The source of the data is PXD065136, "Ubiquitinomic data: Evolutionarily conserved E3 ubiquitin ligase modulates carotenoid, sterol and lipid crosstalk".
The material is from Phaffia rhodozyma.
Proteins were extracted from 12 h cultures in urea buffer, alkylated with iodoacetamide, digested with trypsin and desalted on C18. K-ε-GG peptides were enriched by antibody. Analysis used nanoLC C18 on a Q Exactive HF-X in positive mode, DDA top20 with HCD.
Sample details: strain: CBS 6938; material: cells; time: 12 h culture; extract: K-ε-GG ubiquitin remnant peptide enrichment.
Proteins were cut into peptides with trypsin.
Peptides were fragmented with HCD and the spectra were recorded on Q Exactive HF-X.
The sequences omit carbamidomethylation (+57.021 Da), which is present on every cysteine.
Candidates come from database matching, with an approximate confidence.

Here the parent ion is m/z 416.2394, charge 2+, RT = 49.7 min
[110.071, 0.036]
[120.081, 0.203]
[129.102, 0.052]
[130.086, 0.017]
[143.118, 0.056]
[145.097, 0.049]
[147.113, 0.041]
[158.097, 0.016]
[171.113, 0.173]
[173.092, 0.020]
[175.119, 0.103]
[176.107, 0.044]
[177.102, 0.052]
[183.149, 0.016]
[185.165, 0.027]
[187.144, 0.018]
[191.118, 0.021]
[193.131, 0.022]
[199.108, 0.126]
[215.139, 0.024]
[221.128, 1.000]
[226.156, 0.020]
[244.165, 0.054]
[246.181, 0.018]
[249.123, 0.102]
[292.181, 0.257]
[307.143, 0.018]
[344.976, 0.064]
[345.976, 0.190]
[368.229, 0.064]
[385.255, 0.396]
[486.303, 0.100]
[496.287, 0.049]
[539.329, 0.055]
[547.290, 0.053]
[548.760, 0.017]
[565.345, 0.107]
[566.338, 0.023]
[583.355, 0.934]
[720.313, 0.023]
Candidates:
  TFPTPLR | 95%
Mods: none
Elemental formula: C39H62N10O10
Calculated monoisotopic mass: 830.4650 Da
Mass error: -1.0 ppm
Bond coverage: 4 of 6
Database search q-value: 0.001
Neutral mass: 830.464 Da
Order taken from the database: T1-F2, P5-L6
Fragment annotation:
[110.071, 0.036] unknown
[120.081, 0.203] imm. F
[129.102, 0.052] unknown
[130.086, 0.017] unknown
[143.118, 0.056] unknown
[145.097, 0.049] unknown
[147.113, 0.041] unknown
[158.097, 0.016] unknown
[171.113, 0.173] PT-CO internal
[173.092, 0.020] unknown
[175.119, 0.103] y1
[176.107, 0.044] unknown
[177.102, 0.052] unknown
[183.149, 0.016] unknown
[185.165, 0.027] unknown
[187.144, 0.018] unknown
[191.118, 0.021] unknown
[193.131, 0.022] unknown
[199.108, 0.126] PT internal
[215.139, 0.024] unknown
[221.128, 1.000] a2
[226.156, 0.020] unknown
[244.165, 0.054] unknown
[246.181, 0.018] unknown
[249.123, 0.102] b2
[292.181, 0.257] y5²⁺
[307.143, 0.018] unknown
[344.976, 0.064] unknown
[345.976, 0.190] unknown
[368.229, 0.064] y3-NH3
[385.255, 0.396] y3
[486.303, 0.100] y4
[496.287, 0.049] unknown
[539.329, 0.055] unknown
[547.290, 0.053] unknown
[548.760, 0.017] unknown
[565.345, 0.107] y5-H2O
[566.338, 0.023] unknown
[583.355, 0.934] y5
[720.313, 0.023] unknown